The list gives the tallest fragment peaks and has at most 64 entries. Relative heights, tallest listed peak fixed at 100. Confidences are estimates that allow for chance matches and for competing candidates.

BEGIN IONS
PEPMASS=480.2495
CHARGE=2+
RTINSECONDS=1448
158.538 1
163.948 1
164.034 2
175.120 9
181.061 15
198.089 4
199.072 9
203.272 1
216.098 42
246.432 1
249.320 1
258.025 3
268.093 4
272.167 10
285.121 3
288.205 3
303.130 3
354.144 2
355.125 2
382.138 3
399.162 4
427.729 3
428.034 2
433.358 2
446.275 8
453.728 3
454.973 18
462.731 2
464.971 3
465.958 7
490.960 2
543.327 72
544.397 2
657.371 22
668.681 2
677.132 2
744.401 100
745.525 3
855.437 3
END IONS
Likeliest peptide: SQSNPSALR
How sure: very strong
Modified residues: none
Share of listed intensity explained: 78%
From protein: Transitional endoplasmic reticulum ATPase (VCP, P55072)
Taxon: Homo sapiens
Stretches of unproven order: S1-Q2, S6-A7
Marked peaks:
y1	175.120
b2-H2O	198.089
b2-NH3	199.072
b2	216.098
y5^2	272.167
b3-H2O	285.121
y2	288.205
b3	303.130
b4-H2O	399.162
y8-H2O^2	427.729
y4	446.275
y5	543.327
y6	657.371
y7	744.401
y8-NH3	855.437

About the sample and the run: The sample material stems from Homo sapiens. MS/MS fragmentation: HCD.